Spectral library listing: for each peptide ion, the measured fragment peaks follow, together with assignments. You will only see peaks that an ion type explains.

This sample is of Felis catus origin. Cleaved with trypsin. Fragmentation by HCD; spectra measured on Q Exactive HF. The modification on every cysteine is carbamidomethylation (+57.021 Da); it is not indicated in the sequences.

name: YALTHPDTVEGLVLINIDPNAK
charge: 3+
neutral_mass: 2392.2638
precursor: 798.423
mzs: [110.071, 129.102, 136.075, 147.112, 171.112, 185.164, 186.087, 199.180, 207.112, 212.102, 213.159, 218.149, 227.175, 228.133, 235.108, 283.139, 332.188, 341.216, 343.160, 412.221, 429.245, 544.268, 558.298, 568.288, 586.294, 599.265, 657.352, 754.362, 771.401, 884.490, 899.406, 980.467, 997.565, 998.492, 1184.542, 1269.637, 1297.635, 1396.692]
intensities: [11, 12, 23, 3, 4, 14, 14, 33, 5, 13, 5, 14, 19, 6, 4, 16, 4, 5, 4, 12, 100, 11, 4, 5, 12, 3, 4, 4, 28, 18, 4, 6, 11, 4, 39, 10, 28, 10]
ion: ["imm H", "y1-H2O", "imm Y", "y1", "GL internal", "LV-CO internal", "NA internal", "LI-CO internal", "a2", "PN internal", "LV internal", "y2", "LI internal", "IN internal", "b2", "PNA internal", "y3", "LIN internal", "NID internal", "y4-NH3", "y4", "y5", "a5", "b5-H2O", "b5", "PDTVEG internal", "y6", "y7-NH3", "y7", "y8", "b8", "b9-H2O", "y9", "b9", "b11", "a12", "b12", "b13"]
How sure: 0.99